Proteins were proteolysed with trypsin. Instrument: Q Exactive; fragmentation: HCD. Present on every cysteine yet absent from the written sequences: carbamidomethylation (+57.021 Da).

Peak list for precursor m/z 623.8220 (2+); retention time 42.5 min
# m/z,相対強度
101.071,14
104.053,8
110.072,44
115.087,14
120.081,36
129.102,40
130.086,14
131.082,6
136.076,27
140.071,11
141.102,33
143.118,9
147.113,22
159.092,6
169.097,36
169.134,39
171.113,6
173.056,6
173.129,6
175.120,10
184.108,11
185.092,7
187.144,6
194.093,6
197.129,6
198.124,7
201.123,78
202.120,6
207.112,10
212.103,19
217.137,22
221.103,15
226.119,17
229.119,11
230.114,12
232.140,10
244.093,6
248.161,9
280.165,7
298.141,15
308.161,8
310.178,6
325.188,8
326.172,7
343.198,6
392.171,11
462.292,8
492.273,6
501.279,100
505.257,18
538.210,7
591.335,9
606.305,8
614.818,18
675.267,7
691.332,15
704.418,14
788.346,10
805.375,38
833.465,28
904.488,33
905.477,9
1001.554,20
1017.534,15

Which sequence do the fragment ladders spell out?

With m/z 623.8220 and charge 2+, the precursor has a neutral mass of 1245.629 Da.

For the y series, read from the C-terminus and start from water plus a proton (19.018):
y1 175.120: +156.102 = R
y2 232.140: +57.020 = G
y3 392.171: +160.031 = C(+57.02)
y4 505.257: +113.086 = L/I
y5 691.332: +186.075 = W
y6 805.375: +114.043 = N
y8 1017.534: +212.159 = perhaps L/I + V (order unknown)
What remains between the final y ion and the whole peptide (MH+)? 229.10 = perhaps Q + T (order unknown)

The b series is read from the N-terminus and starts from a proton (1.007):
b2 230.114: +229.107 = perhaps Q + T (order unknown)
b3 343.198: +113.084 = L/I

From b 343.198, y 805.375 and the neutral mass: 99.07 = V

Reading, N- to C-terminus: [229.107 Da]LVNWLCGR (unresolved stretches are given as masses). Read L as L or I.

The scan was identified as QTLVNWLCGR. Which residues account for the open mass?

Gap 229.107 -> QT (229.106)
Peptide mass: 1245.629 Da (calculated).

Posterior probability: 0.99
Ion assignments: y1 = 175.120; y2 = 232.140; y3 = 392.171; y4 = 505.257; y5 = 691.332; y6 = 805.375; y8 = 1017.534; b2 = 230.114; b3 = 343.198; y6-NH3 = 788.346; b2-H2O = 212.103; b3-H2O = 325.188; b3-NH3 = 326.172; a1 = 101.071; a2 = 202.120; precursor-H2O²⁺ = 614.818; imm. W = 159.092